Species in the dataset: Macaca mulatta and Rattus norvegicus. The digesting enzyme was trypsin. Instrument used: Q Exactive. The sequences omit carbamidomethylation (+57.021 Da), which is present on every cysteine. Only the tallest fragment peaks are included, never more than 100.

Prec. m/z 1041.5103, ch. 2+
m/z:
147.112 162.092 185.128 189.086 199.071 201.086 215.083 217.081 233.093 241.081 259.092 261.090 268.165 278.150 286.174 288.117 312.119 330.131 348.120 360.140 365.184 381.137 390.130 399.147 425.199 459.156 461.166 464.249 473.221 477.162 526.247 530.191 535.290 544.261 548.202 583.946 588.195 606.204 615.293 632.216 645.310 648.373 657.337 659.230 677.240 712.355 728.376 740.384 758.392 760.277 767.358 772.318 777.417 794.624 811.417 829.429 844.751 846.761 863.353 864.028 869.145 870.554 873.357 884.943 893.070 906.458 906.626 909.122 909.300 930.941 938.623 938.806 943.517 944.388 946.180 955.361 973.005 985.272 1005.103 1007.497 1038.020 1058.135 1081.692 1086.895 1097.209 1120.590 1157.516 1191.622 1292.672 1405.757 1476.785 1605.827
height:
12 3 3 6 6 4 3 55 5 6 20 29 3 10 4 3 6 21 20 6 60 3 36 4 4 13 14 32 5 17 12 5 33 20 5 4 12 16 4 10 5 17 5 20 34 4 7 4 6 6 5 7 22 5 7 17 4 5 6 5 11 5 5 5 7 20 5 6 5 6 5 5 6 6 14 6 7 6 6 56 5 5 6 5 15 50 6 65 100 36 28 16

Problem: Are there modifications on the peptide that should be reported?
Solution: None to report.

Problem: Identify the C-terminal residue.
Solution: Lysine (K).

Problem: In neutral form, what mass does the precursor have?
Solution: Neutral mass: 2081.006 Da; formula: (m/z − 1.00728) × 2.

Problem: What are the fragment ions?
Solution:
| m/z | ion |
|---|---|
| 1292.672 | y12 |
| 1191.622 | y11 |
| 365.184 | y3 |
| 1007.497 | y9 |
| 217.081 | b2 |
| 1120.590 | y10 |
| 390.130 | int(EME) |
| 1405.757 | y13 |
| 677.240 | b6 |
| 535.290 | y5 |
| 464.249 | y4 |
| 261.090 | int(EM) |
| 1476.785 | y14 |
| 777.417 | y7 |
| 330.131 | int(EEA) |
| 259.092 | int(EE) |
| 348.120 | b3 |
| 906.458 | y8 |
| 659.230 | b6-H2O |
| 477.162 | b4 |
| 648.373 | y6 |
| 1605.827 | y15 |
| 606.204 | b5 |
| 461.166 | int(MEEA) |
| 459.156 | b4-H2O |
| 588.195 | b5-H2O |
| 147.112 | y1 |
| 278.150 | y2 |
| 772.318 | b7-H2O |
| 199.071 | b2-H2O |
| 189.086 | a2 |
| 241.081 | int(EE-H2O) |
| 944.388 | b9-H2O |
| 312.119 | int(EEA-H2O) |
| 360.140 | int(TEE) |
| 473.221 | int(ITEE) |
| 873.357 | b8-H2O |
| 233.093 | int(EM-CO) |
| 201.086 | int(EA) |
| 286.174 | int(ALT) |
| 268.165 | int(ALT-H2O) |
| 185.128 | int(AL) |

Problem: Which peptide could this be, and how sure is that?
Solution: SEMEEALTAITEELAVSMK
Match confidence: 90%
Not ruled out: none

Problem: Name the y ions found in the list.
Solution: y1, y2, y3, y4, y5, y6, y7, y8, y9, y10, y11, y12, y13, y14 and y15.